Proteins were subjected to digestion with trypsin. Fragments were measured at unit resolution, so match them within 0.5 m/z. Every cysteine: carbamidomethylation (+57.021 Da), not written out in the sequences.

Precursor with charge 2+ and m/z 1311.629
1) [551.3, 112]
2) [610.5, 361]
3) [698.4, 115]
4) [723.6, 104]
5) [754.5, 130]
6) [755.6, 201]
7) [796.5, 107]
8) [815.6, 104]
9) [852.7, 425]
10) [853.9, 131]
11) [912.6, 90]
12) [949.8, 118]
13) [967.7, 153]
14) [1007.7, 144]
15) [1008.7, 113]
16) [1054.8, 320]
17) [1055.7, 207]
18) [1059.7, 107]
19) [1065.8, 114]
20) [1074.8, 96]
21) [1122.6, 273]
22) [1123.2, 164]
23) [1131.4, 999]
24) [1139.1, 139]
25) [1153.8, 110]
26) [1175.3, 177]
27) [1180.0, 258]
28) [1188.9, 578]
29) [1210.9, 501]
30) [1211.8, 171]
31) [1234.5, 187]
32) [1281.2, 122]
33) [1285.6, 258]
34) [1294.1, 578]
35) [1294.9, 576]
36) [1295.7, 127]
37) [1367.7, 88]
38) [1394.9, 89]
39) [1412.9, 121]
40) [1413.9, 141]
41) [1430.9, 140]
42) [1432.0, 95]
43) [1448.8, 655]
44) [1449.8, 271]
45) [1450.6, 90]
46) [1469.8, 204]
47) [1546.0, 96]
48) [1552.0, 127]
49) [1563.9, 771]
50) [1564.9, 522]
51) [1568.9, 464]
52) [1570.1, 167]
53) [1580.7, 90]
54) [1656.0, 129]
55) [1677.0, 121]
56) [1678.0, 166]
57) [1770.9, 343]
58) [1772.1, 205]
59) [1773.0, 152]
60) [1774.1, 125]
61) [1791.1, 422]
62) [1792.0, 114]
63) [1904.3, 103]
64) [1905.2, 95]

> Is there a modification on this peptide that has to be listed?
Yes, modified as follows: a heavy SILAC label on K25.

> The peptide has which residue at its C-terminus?
That is lysine (K).

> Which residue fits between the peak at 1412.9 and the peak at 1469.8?
Gap of 56.9 observed, consistent with residue mass 57.0 for glycine (G).

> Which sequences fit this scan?
#1 FVDNNEINIDHTGVSDELGGQGVGK(+8) - 0.99

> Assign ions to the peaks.
610.5 y7 | 723.6 y8 | 815.6 b7-NH3 | 852.7 y9 | 853.9 y9 isotope | 967.7 y10 | 1054.8 y11 | 1055.7 y11 isotope | 1059.7 b9 | 1131.4 y22 2+ | 1153.8 y12 | 1188.9 y23 2+ | 1210.9 y13 | 1211.8 y13 isotope | 1412.9 b12 | 1430.9 y15-H2O | 1432.0 y15-H2O isotope | 1448.8 y15 | 1449.8 y15 isotope | 1469.8 b13 | 1563.9 y16 | 1564.9 y16 isotope | 1568.9 b14 | 1570.1 b14 isotope | 1656.0 b15 | 1677.0 y17 | 1770.9 b16 | 1772.1 b16 isotope | 1791.1 y18 | 1792.0 y18 isotope | 1904.3 y19 | 1905.2 y19 isotope